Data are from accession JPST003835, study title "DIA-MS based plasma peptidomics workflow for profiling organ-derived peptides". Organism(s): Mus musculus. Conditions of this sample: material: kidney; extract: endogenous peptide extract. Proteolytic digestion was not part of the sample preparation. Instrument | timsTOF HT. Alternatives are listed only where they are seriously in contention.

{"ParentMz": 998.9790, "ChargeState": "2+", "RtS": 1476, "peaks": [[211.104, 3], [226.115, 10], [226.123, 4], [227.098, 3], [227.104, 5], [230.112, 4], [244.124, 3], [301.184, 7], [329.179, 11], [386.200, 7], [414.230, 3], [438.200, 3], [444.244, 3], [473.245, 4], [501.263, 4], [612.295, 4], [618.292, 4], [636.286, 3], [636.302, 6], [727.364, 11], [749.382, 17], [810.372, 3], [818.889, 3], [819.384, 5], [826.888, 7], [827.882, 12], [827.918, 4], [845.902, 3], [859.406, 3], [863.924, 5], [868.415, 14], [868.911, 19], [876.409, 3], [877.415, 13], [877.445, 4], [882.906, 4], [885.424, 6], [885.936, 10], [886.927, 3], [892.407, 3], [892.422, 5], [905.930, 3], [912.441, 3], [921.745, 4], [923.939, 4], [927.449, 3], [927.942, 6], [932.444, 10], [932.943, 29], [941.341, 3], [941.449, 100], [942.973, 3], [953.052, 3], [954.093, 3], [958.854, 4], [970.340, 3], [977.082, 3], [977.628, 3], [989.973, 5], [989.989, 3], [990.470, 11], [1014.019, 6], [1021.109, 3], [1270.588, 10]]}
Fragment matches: 227.104 y2-NH3, 230.112 b3, 244.124 y2, 301.184 a4, 329.179 b4, 386.200 b5, 444.244 y4, 501.263 y5, 612.295 y6-H2O, 618.292 b7-H2O, 636.302 b7, 727.364 y7, 749.382 b8, 818.889 b16-H2O^2+, 819.384 b16-NH3^2+, 827.882 b16^2+, 868.415 b17-H2O^2+, 868.911 b17-NH3^2+, 877.415 b17^2+, 912.441 b9, 932.444 b18-H2O^2+, 932.943 b18-NH3^2+, 941.449 b18^2+, 989.973 parent-H2O^2+, 990.470 parent-NH3^2+, 1270.588 b12
Best match: TGAVGSYIYDKDPEGTVQP
Estimated probability: 0.99
Chemical formula: C88H133N21O32
Monoisotopic mass: 1995.9426 Da
Precursor mass error: +0.4 ppm
Backbone bonds with an ion: 12 of 18
From protein: Cysteine-rich protein 2 (Crip2, Q9DCT8)
Location: 190-208
Species: Mus musculus